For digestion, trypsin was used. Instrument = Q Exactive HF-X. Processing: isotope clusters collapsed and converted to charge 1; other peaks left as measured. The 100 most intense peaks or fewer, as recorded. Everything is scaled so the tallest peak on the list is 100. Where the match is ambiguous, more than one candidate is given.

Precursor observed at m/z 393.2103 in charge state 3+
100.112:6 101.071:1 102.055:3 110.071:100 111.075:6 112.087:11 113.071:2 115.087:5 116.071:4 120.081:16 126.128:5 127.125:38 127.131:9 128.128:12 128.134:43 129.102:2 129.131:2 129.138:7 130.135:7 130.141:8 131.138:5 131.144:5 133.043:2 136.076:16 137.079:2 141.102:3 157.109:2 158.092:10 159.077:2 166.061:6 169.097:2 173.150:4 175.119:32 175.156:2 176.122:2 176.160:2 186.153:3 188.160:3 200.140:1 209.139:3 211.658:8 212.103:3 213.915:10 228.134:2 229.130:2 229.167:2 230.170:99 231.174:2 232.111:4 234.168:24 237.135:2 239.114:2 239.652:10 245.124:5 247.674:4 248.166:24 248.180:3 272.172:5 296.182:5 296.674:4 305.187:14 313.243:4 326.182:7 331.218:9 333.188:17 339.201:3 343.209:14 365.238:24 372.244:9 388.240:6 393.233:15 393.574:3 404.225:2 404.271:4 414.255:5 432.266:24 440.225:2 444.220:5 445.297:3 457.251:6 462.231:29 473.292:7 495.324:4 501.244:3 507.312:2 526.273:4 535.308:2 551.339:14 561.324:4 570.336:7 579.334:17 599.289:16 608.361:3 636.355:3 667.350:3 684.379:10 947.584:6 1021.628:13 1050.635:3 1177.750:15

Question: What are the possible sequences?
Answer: (tmt)-TTFHEASR
Reliability: 98%

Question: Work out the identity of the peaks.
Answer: 175.119 [y1]; 333.188 [y3]; 462.231 [y4]; 599.289 [y5]; 331.218 [b1]; 432.266 [b2]; 579.334 [b3]; 157.109 [y1-H2O]; 158.092 [y1-NH3]; 245.124 [y2-NH3]; 444.220 [y4-H2O]; 414.255 [b2-H2O]; 561.324 [b3-H2O]; 404.271 [a2]; 551.339 [a3]; 102.055 [imm(E)]; 110.071 [imm(H)]; 112.087 [imm(R-NH3)]; 120.081 [imm(F)]; 230.170 [intact tag]; 126.128 [reporter]; 127.125 [reporter]; 127.131 [reporter]; 128.128 [reporter]; 128.134 [reporter]; 129.131 [reporter]; 129.138 [reporter]; 130.135 [reporter]; 130.141 [reporter]; 131.138 [reporter]; 131.144 [reporter]; 111.075 [imm(H) isotope]; 176.122 [y1 isotope]; 231.174 [intact tag isotope]

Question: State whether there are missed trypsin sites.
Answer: No missed sites.

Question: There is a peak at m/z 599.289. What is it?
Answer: The peak at m/z 599.289 is assigned to y5, which represents the last 5 residues (HEASR), charge 1+.

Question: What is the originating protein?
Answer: Endosome/lysosome-associated apoptosis and autophagy regulator 1 (ELAPOR1, Q6UXG2), residues 556 to 563.